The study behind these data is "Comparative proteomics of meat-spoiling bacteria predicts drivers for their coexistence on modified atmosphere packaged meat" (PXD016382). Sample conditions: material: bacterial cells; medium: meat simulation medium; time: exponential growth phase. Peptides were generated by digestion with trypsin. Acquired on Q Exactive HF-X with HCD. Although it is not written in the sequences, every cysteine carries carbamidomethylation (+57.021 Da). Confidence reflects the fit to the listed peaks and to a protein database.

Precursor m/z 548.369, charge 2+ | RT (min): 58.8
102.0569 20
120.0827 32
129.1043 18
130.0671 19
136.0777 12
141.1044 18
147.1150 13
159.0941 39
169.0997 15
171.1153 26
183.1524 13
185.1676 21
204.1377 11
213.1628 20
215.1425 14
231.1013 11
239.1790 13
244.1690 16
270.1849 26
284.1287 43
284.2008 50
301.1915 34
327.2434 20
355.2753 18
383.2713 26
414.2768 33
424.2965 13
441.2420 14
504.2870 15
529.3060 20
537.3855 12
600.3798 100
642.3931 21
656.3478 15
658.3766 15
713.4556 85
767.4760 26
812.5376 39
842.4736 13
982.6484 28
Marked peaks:
129.1043 → y1-H2O
147.1150 → y1
171.1153 → b2
204.1377 → y2
270.1849 → internal-GLV
284.2008 → b3
355.2753 → a4
383.2713 → b4
600.3798 → y6
812.5376 → y8
982.6484 → y10
Top hit: IGLVLPSLVGK
Assignment confidence: confident
Modifications: none; Elemental formula: C52H94N12O13; Matched intensity: 36%; Termini: one end was not made by the enzyme; Order not fixed by the main ion series: P6-V9